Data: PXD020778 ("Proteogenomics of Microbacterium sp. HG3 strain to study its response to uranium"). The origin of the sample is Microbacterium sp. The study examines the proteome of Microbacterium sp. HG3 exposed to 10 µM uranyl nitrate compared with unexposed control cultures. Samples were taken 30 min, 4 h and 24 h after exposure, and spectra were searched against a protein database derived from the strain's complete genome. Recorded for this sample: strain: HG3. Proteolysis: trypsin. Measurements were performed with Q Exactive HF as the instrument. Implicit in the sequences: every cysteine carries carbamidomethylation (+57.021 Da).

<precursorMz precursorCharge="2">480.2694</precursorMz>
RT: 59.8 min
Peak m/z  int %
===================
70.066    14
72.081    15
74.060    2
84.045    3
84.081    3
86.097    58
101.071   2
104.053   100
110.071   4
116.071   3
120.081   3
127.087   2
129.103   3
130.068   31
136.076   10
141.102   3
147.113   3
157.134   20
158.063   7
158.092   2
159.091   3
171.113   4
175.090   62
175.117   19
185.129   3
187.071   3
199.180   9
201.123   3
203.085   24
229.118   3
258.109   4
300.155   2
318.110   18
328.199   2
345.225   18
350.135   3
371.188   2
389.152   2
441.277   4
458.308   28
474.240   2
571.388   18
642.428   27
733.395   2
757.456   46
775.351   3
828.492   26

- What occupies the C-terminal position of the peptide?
  R, arginine.

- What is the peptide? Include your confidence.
  MADALLGIR (very strong)

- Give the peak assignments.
  m/z 86.10: imm(L/I)
m/z 104.05: imm(M)
m/z 157.13: int AL-CO
m/z 158.09: y1-NH3
m/z 171.11: int LG
m/z 175.09: a2
m/z 175.12: y1
m/z 185.13: int AL
m/z 187.07: int AD
m/z 203.09: b2
m/z 258.11: int ADA
m/z 300.16: int DAL
m/z 318.11: b3
m/z 328.20: y3-NH3
m/z 345.23: y3
m/z 389.15: b4
m/z 441.28: y4-NH3
m/z 458.31: y4
m/z 571.39: y5
m/z 642.43: y6
m/z 757.46: y7
m/z 828.49: y8

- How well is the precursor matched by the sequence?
  The theoretical m/z is 480.2708, which gives an error of -2.9 ppm.

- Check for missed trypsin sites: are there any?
  Count: 0.

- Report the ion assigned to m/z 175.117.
  Peak at m/z 175.117, assigned y1: the last residue (R), charge 1+.